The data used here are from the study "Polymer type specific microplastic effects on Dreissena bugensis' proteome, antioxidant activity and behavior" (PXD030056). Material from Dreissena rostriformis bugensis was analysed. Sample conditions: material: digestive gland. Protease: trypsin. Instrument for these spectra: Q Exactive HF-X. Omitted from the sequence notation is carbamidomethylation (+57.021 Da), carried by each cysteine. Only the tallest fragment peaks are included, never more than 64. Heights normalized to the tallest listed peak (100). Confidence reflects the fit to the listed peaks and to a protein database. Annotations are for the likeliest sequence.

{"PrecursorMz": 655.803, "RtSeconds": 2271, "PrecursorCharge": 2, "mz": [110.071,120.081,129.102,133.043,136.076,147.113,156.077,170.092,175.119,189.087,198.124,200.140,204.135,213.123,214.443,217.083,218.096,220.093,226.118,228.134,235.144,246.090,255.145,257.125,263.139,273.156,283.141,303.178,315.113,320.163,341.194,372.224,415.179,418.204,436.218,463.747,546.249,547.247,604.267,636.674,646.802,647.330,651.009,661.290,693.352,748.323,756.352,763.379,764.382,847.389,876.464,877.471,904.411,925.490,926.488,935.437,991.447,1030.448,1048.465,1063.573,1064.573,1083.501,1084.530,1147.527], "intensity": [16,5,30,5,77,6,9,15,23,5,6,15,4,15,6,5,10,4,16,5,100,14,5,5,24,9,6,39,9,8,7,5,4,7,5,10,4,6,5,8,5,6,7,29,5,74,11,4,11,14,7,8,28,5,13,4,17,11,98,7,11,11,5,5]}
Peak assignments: 175.12: y1 | 303.18: y3 | 418.20: y4 | 547.25: y5 | 604.27: y6 | 661.29: y7 | 748.32: y8 | 847.39: y9 | 904.41: y10 | 991.45: y11 | 1048.47: y12 | 1147.53: y13 | 263.14: b2 | 320.16: b3 | 1030.45: y12-H2O | 235.14: a2 | 646.80: precursor-H2O++ | 136.08: Y immonium
Plausible peptides:
* YVGSGVSGGEDGAR, probability 0.99
PTMs: none
Elemental formula: C53H83N17O22
Monoisotopic mass: 1309.5899 Da
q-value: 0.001
Protein match: 6-phosphogluconate dehydrogenase, decarboxylating (DPMN_119591, A0A9D4GMA0)
Observed mass: 1309.591 Da
Peptide ends: one end was not made by the enzyme
Order not fixed by the main ion series: G12-A13